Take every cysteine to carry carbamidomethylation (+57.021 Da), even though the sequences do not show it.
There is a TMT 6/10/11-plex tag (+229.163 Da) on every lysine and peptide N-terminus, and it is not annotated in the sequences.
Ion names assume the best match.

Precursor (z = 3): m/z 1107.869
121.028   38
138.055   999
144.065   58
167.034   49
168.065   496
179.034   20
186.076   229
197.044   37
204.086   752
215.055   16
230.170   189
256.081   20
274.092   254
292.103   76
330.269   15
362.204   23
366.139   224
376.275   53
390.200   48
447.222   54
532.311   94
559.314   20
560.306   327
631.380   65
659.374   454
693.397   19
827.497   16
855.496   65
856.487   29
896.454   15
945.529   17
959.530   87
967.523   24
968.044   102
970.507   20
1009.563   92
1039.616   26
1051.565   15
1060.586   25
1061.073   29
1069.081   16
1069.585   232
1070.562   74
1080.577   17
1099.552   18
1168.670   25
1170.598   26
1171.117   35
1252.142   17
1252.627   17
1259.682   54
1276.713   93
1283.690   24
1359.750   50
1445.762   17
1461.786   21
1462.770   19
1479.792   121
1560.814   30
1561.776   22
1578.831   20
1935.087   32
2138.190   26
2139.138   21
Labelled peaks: 376.275 y1; 1276.713 y9; 390.200 b1; 447.222 b2; 560.306 b3; 659.374 b4; 855.496 b6; 1039.616 b8; 1445.762 b11; 1259.682 y9-NH3; 362.204 a1; 532.311 a3; 631.380 a4; 827.497 a6; 138.055 HexNAc fragment; 144.065 HexNAc fragment; 168.065 HexNAc-2H2O; 186.076 HexNAc-H2O; 204.086 HexNAc; 274.092 NeuAc-H2O; 292.103 NeuAc; 366.139 HexHexNAc; 968.044 Y0++; 1069.585 Y1++; 1171.117 Y2++; 1252.142 Y3++; 1935.087 Y0; 230.170 whole tag
Suggested sequence: CGLVPVLAENYN[Glycan:HexNAc3Hex3NeuAc1]K (prob. 0.90)
Mods: an N-glycan of composition HexNAc3Hex3NeuAc1 on N12; Monoisotopic mass: 3320.5621 Da; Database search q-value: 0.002; Protein's organism: Homo sapiens; Residues the ladder does not order: P5-V6, L7-A8, E9-Y11

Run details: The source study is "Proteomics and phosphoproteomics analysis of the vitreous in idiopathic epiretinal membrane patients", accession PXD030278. Organism: Homo sapiens. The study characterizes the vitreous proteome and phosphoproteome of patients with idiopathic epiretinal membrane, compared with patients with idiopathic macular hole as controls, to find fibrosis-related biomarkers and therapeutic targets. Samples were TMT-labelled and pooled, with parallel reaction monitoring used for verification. The sample: material: vitreous humor. The digestion used trypsin. Fragment spectra were generated by HCD and measured on Orbitrap Exploris 480.